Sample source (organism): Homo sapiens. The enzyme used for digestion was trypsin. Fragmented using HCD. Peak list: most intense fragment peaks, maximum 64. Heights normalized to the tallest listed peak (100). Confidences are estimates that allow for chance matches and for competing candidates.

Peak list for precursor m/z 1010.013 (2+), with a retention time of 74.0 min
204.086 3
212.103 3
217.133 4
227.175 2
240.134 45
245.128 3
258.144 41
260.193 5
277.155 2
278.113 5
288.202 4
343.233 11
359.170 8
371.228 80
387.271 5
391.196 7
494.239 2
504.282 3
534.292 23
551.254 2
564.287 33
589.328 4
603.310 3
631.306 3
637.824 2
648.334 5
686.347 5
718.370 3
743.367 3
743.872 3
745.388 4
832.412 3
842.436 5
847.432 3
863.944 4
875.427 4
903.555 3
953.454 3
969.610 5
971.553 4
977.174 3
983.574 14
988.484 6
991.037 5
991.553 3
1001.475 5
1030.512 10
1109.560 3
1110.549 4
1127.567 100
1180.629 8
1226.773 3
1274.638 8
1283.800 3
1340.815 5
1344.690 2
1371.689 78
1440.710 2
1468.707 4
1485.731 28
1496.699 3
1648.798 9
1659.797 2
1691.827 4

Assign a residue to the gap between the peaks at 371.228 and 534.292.
The interval measures 163.064 and matches tyrosine (Y), residue mass 163.063.

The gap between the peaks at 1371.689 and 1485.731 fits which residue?
The spacing of 114.042 matches asparagine (N), whose residue mass is 114.043.

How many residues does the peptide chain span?
Its length is 17 residues.

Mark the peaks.
m/z 288.202: y2 +IR
m/z 387.271: y3 +V
m/z 589.328: y5 +SD
m/z 718.370: y6 +E
m/z 832.412: y7 +N
m/z 1030.512: y9 +PT
m/z 1127.567: y10 +P
m/z 564.287: y10^2
m/z 1274.638: y11 +F
m/z 637.824: y11^2
m/z 1371.689: y12 +P
m/z 686.347: y12^2
m/z 1485.731: y13 +N
m/z 743.367: y13^2
m/z 1648.798: y14 +Y
m/z 258.144: b2 +[Carbamyl]-TL
m/z 371.228: b3 +L
m/z 534.292: b4 +Y
m/z 648.334: b5 +N
m/z 745.388: b6 +P
m/z 1109.560: y10-H2O
m/z 1110.549: y10-NH3
m/z 1468.707: y13-NH3
m/z 240.134: b2-H2O
m/z 631.306: b5-NH3
m/z 875.427: b7-NH3
m/z 343.233: a3
m/z 212.103: internal NP
m/z 217.133: internal PF-CO
m/z 227.175: internal LL
m/z 245.128: internal PF
m/z 277.155: internal LY
m/z 278.113: internal YN
m/z 359.170: internal NPF
m/z 391.196: internal LYN
m/z 504.282: internal LLYN
m/z 743.872: y13^2 M+1

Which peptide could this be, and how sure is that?
  [Carbamyl]-TLLYNPFPPTNESDVIR, confident, 99%

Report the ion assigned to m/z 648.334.
At m/z 648.334: b5, corresponding to the first 5 residues (TLLYN), charge 1+.